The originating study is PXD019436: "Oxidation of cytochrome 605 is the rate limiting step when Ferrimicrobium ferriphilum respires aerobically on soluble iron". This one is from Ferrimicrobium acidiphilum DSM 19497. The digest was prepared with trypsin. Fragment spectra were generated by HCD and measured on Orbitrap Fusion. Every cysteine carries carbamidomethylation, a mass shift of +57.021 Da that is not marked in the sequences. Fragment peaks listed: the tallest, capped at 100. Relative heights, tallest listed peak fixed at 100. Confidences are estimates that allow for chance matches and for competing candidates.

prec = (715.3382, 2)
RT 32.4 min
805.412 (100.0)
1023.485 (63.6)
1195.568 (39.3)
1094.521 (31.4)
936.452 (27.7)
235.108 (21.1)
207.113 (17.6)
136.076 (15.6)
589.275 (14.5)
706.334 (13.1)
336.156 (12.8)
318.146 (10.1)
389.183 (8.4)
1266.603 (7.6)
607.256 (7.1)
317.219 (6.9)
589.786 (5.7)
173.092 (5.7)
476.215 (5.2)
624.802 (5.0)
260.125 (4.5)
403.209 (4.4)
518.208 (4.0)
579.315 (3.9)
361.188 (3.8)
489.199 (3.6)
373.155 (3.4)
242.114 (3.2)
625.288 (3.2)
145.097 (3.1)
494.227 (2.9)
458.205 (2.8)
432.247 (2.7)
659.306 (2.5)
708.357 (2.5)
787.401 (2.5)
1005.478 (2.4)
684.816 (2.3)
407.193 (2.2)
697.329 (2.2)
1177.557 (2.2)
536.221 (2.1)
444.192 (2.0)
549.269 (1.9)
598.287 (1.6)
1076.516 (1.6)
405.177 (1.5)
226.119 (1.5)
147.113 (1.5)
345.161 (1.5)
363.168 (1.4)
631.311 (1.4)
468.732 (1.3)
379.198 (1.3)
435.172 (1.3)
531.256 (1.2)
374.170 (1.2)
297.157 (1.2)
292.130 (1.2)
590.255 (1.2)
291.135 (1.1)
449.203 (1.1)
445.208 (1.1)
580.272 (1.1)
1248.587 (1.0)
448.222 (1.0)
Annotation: y1 +K 147.113 | y3 +GL 317.219 | y4 +D 432.247 | y5 +F 579.315 | y6 +E 708.357 | y7 +P 805.412 | y7++ 403.209 | y8 +M 936.452 | y8++ 468.732 | y9 +S 1023.485 | y10 +A 1094.521 | y11 +T 1195.568 | y11++ 598.287 | y12 +A 1266.603 | b2 +YA 235.108 | b3 +T 336.156 | b4 +A 407.193 | b5 +S 494.227 | y7-H2O 787.401 | y9-H2O 1005.478 | y10-H2O 1076.516 | y11-H2O 1177.557 | y12-H2O 1248.587 | y12-H2O++ 624.802 | y12-NH3++ 625.288 | b3-H2O 318.146 | b4-H2O 389.183 | b5-H2O 476.215 | b6-H2O 607.256 | a2 207.113 | a4 379.198 | precursor-H2O++ 706.334 | internal AT-CO 145.097 | internal AT 173.092 | internal TAS-H2O 242.114 | internal TAS 260.125 | internal PEF 374.170 | internal PEFD 489.199 | internal PEFDGL 659.306 | Y immonium 136.076
Best hit: YATASMPEFDGLK
ID confidence: high
Modified residues: none
Chemical formula: C64H96N14O21S
Monoisotopic mass: 1428.6595 Da
Share of listed intensity explained: 88%
Bond coverage: 11 of 12
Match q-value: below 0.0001
From protein: Leucine-specific-binding protein (livK, A0A0D8FQH3)
Location: 55-67
Measured neutral mass: 1428.662 Da
Specificity: one end was not made by the enzyme
Order taken from the database: G11-L12